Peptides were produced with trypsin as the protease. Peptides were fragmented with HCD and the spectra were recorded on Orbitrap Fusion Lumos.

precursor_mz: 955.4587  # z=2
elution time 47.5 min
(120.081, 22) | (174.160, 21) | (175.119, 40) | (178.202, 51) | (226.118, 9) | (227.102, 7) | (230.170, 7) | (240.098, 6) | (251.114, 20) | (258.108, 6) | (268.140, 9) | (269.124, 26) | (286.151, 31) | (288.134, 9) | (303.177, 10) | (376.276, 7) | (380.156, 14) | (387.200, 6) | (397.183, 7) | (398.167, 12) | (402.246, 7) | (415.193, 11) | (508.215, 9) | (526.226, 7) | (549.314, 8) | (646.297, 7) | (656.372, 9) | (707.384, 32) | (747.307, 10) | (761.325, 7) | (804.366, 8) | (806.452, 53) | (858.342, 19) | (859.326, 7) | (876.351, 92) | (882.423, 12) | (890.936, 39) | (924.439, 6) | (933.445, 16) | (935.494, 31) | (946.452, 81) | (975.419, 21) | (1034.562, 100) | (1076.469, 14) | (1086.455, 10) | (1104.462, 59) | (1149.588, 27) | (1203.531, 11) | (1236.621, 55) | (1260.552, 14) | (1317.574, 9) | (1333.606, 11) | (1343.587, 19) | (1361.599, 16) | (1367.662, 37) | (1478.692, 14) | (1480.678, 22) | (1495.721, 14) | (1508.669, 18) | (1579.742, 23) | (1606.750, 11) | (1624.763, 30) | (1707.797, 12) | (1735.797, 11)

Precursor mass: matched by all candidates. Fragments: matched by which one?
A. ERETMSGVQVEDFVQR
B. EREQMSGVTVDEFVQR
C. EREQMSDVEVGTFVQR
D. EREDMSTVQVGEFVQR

C - EREQMSDVEVGTFVQR.

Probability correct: 99%
Ion assignments:
y1: 175.119
y2: 303.177
y3: 402.246
y4: 549.314
y6: 707.384
y7: 806.452
y8: 935.494
y9: 1034.562
y10: 1149.588
y11: 1236.621
y12: 1367.662
y13: 1495.721
y14: 1624.763
y15(2+): 890.936
b2: 286.151
b3: 415.193
b6: 761.325
b7: 876.351
b8: 975.419
b9: 1104.462
b10: 1203.531
b11: 1260.552
b12: 1361.599
b13: 1508.669
b14(2+): 804.366
b15: 1735.797
y13-NH3: 1478.692
y14-H2O: 1606.750
y15-NH3(2+): 882.423
b2-H2O: 268.140
b2-NH3: 269.124
b3-H2O: 397.183
b3-NH3: 398.167
b4-NH3: 526.226
b7-H2O: 858.342
b7-NH3: 859.326
b9-H2O: 1086.455
b12-H2O: 1343.587
a3: 387.200
a9: 1076.469
a12: 1333.606
a13: 1480.678
a15: 1707.797
precursor-H2O(2+): 946.452
EQ-H2O internal: 240.098
EQ internal: 258.108
imm. F: 120.081